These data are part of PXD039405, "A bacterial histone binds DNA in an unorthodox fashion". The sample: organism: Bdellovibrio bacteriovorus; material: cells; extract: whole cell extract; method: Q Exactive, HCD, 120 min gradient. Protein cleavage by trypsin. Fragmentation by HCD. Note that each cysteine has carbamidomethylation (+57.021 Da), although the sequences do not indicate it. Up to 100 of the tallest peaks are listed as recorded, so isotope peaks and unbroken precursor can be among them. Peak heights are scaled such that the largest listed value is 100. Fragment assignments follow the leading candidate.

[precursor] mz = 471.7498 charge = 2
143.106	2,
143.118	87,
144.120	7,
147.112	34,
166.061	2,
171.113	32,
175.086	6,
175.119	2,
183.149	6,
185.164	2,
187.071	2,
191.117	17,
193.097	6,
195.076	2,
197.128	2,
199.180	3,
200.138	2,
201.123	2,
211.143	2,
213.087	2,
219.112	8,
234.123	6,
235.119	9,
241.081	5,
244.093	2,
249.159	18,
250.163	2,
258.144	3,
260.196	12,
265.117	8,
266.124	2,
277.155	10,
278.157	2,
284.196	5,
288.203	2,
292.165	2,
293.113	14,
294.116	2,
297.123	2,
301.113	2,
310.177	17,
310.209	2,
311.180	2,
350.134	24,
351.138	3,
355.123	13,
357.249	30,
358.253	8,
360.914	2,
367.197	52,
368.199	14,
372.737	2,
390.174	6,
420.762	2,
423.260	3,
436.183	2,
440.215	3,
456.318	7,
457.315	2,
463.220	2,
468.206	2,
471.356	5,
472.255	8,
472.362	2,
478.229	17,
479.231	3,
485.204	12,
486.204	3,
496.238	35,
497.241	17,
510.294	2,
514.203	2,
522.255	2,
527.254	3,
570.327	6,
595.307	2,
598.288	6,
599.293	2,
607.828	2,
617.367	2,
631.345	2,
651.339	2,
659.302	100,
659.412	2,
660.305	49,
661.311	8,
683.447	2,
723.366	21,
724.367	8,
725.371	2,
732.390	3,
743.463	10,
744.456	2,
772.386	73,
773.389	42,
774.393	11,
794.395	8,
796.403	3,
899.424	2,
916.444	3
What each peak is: 143.118 -> a2 | 144.120 -> a2 M+1 | 147.112 -> y1 | 171.113 -> b2 | 187.071 -> int(EG) | 249.159 -> int(IY-CO) | 250.163 -> int(IY-CO) M+1 | 265.117 -> int(YE-CO) | 277.155 -> int(IY) | 278.157 -> int(IY) M+1 | 284.196 -> b3 | 292.165 -> y2-H2O | 293.113 -> int(YE) | 294.116 -> int(YE) M+1 | 310.177 -> y2 | 311.180 -> y2 M+1 | 350.134 -> int(YEG) | 351.138 -> int(YEG) M+1 | 367.197 -> y3 | 368.199 -> y3 M+1 | 463.220 -> int(IYEG) | 478.229 -> y4-H2O | 479.231 -> y4-H2O M+1 | 496.238 -> y4 | 497.241 -> y4 M+1 | 659.302 -> y5 | 660.305 -> y5 M+1 | 661.311 -> y5 M+2 | 772.386 -> y6 | 773.389 -> y6 M+1 | 774.393 -> y6 M+2
Matches:
* GLIYEGYK (secure, 99%)
PTMs: none
Error: -0.8 ppm
Explained intensity: 68%